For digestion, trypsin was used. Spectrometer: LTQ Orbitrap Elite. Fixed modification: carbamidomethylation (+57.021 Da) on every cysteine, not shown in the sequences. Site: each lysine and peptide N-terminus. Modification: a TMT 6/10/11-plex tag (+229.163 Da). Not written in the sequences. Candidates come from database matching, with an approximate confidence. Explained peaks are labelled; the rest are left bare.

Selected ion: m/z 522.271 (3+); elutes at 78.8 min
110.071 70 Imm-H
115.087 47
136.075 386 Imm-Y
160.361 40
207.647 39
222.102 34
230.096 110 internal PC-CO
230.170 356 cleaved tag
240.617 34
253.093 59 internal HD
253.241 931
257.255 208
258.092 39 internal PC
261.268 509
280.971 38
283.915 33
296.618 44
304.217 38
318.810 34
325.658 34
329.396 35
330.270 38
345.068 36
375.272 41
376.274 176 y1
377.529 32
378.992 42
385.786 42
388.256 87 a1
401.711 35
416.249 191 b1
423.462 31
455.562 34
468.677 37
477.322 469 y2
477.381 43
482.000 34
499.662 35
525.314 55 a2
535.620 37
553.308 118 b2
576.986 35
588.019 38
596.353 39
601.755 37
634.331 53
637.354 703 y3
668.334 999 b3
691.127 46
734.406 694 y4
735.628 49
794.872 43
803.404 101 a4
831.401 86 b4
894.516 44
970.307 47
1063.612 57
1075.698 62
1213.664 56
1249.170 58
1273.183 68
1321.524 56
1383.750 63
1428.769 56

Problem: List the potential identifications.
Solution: WHDYPCTK (very strong)

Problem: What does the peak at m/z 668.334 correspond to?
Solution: m/z 668.334 is identified as b3, representing the first 3 residues (WHD), charge 1+.

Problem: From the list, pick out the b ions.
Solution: b1, b2, b3 and b4.

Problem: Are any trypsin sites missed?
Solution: There are none.